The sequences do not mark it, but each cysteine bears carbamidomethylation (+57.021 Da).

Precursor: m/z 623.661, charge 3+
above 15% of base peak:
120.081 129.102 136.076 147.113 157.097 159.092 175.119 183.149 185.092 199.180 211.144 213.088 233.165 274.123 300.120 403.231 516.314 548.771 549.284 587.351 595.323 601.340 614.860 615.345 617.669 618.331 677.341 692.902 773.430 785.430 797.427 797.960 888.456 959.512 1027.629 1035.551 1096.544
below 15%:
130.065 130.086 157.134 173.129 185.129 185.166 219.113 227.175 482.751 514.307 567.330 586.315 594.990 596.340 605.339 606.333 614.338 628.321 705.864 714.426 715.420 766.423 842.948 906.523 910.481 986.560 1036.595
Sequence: SPDPRPFLADWALVER
Assignment confidence: near certain
Mods: none | Formula: C86H129N23O24 | Explained intensity: 43% | Precursor neutral mass: 1867.961 Da | Order taken from the database: S1-P2, P4-L8, V14-E15
Ion assignments: 120.081 (imm(F)) | 157.097 (a2+) | 157.134 (internal LA-CO) | 159.092 (imm(W)) | 175.119 (y1+) | 185.092 (b2+) | 185.129 (internal LA) | 213.088 (internal PD) | 300.120 (b3+) | 403.231 (y3+) | 482.751 (b9-NH3++) | 516.314 (y4+) | 548.771 (b10++) | 587.351 (y5+) | 773.430 (y6+) | 785.430 (y13++) | 842.948 (y14++) | 888.456 (y7+) | 910.481 (b8+) | 1096.544 (b10+)

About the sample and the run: Sample conditions: run type: standard. Note that fragmentation was by HCD. Source: synthetic peptides.